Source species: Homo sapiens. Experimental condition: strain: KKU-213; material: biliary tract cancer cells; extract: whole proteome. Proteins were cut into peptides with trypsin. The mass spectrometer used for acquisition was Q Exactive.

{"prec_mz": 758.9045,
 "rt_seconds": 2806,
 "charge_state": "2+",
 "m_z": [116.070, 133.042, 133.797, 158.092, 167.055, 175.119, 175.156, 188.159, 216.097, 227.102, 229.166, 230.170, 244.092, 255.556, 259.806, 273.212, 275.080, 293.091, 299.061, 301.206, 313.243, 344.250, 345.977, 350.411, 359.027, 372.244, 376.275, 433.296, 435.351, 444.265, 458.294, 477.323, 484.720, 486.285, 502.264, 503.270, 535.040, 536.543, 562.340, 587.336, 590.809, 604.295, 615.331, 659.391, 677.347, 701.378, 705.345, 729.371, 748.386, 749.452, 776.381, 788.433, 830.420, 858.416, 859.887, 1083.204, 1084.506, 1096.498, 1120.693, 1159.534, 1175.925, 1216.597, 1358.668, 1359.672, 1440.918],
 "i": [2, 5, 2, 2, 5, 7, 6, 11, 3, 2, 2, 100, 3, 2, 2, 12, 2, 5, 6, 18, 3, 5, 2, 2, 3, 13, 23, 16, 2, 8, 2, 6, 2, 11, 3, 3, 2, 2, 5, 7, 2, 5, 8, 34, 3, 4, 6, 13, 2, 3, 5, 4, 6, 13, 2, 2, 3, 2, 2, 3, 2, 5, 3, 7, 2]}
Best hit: (tmt)-AANENEPEGK(tmt)
Reliability: high
PTMs: a TMT 6/10/11-plex tag on the N-terminus and a TMT 6/10/11-plex tag on K10 | Intensity explained: 67% | Cleavages seen: 9 of 9 | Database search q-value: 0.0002 | Protein's organism: Homo sapiens | Neutral mass: 1515.794 Da | Residues the ladder does not order: none
Peak labels: cleaved tag at 230.170, y4 at 659.391, y1 at 376.275, b1 at 301.206, y2 at 433.296, b2 at 372.244, b5 at 729.371, b6 at 858.416, a1 at 273.212, b3 at 486.285, b4 at 615.331, a4 at 587.336, a6 at 830.420, a2 at 344.250, y3 at 562.340, y9 at 1216.597, y5 at 788.433, a5 at 701.378, b8 at 1084.506, NE-CO internal at 216.097, NE internal at 244.092, a3 at 458.294, EP internal at 227.102